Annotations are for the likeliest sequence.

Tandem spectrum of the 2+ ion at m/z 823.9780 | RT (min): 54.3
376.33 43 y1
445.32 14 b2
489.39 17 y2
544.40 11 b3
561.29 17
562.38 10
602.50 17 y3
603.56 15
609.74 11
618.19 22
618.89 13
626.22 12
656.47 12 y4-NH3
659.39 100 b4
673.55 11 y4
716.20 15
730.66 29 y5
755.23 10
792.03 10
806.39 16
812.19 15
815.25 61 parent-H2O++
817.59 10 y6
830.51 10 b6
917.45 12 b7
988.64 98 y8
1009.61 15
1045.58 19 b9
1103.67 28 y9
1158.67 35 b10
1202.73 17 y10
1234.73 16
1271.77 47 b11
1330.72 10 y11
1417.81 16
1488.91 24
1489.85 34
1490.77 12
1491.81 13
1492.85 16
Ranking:
1. (+229.16)-SQVN(+0.98)GNSGALIK(+229.16) [confident]
Molecular formula: C65[13C]8H125N17[15N]2O23
Calculated mass: 1645.9405 Da
Share of listed intensity explained: 66%
Cleavages seen: 10 of 11
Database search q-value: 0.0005
Taxon: Homo sapiens

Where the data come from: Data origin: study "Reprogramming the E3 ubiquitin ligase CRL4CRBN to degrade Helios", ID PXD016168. Biological source: Homo sapiens. Recorded for this sample: run type: fraction series; strain: Jurkat; material: cells; health: T-cell acute lymphoblastic leukemia cell line; time: 4 hours; tmt channels: vehicle (DMSO) x3, ALV1 1 µM, ALV2 1 µM; fraction: 8. The protease here was trypsin. Instrument: Orbitrap Fusion Lumos (fragmentation by CID). Fragment tolerance: 0.5 m/z.